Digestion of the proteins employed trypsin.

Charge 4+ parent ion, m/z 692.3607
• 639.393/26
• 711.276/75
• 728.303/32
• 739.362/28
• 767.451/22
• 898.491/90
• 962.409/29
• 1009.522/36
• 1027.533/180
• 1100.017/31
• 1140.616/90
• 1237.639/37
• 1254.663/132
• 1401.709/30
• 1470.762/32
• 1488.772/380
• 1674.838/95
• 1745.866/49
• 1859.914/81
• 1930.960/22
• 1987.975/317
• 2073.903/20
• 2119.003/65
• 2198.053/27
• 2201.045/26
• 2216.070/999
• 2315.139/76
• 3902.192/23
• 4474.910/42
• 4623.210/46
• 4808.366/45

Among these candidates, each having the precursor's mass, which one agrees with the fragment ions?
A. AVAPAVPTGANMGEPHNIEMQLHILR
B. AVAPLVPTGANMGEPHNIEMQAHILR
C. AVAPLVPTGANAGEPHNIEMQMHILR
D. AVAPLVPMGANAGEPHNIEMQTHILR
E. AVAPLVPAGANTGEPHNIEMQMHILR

Answer: D
Tally of matched b and y ions: 1 for A, 4 for B, 4 for C, 16 for D and 4 for E.

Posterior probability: 99%
Interpreted peaks:
2216.070,y_20
1488.772,y_12
1987.975,y_18
1027.533,y_8
1254.663,y_10
1674.838,y_14
1140.616,y_9
898.491,y_7
1859.914,y_16
2315.139,y_21
2119.003,y_19
1745.866,y_15
1237.639,y_10-NH3
1009.522,y_8-H2O
1470.762,y_12-H2O
1100.017,y_20-NH3(2+)
739.362,y_20(3+)
2198.053,y_20-H2O
639.393,y_5
767.451,y_6
1930.960,y_17